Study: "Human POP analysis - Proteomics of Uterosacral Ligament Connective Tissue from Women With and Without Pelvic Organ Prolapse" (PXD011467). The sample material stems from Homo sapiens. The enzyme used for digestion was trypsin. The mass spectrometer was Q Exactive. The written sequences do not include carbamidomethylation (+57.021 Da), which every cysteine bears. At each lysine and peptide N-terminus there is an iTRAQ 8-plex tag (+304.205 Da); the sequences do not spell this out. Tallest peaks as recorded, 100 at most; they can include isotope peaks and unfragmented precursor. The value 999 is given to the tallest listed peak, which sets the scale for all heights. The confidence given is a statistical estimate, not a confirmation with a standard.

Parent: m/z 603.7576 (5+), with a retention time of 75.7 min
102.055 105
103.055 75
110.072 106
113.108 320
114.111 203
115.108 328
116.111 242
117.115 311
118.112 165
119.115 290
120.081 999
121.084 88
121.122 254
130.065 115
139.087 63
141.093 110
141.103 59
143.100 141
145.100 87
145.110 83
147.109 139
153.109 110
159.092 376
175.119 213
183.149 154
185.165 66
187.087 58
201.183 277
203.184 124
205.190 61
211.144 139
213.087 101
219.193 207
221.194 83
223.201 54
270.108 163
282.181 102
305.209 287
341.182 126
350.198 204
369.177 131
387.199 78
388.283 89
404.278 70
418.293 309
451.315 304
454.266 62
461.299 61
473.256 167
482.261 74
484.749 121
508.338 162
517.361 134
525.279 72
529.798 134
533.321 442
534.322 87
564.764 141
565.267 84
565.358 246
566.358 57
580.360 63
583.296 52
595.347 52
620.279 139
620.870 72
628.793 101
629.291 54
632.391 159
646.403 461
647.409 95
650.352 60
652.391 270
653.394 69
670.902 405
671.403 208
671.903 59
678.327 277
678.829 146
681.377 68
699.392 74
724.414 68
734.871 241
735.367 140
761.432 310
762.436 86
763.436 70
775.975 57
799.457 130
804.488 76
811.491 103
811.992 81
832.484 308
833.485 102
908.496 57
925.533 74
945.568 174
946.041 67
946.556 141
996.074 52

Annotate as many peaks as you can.
102.06 → imm. E
113.11 → reporter
114.11 → reporter
115.11 → reporter
116.11 → reporter
117.12 → reporter
118.11 → reporter
119.12 → reporter
121.12 → reporter
270.11 → PDG internal
282.18 → PLA internal
305.21 → cleaved tag
369.18 → PDGV internal
418.29 → b1
451.32 → y1
482.26 → PDGVL internal
508.34 → y2
533.32 → b2
534.32 → b2 iso1
565.36 → y3
566.36 → y3 iso1
595.35 → PDGVLL internal
632.39 → b3
652.39 → y4
653.39 → y4 iso1
670.90 → b6^2+
671.40 → b6^2+ iso1
671.90 → b6^2+ iso2
724.41 → y12-17^2+
761.43 → b4
762.44 → b4 iso1
763.44 → b4 iso2
775.98 → b8^2+
799.46 → y5
811.49 → b9^2+
811.99 → b9^2+ iso1
908.50 → b5
946.04 → b12^2+

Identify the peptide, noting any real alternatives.
LDVEFKPLAPDGVLLFSGGK
How sure: 99%

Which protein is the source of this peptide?
Basement membrane-specific heparan sulfate proteoglycan core protein (HSPG2, P98160), residues 3953 to 3972.

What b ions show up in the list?
b1, b2, b3, b4, b5, b6, b8, b9 and b12.

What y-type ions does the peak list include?
y1, y2, y3, y4 and y5.

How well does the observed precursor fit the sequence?
The error is -3.4 ppm, given a calculated m/z of 603.7597.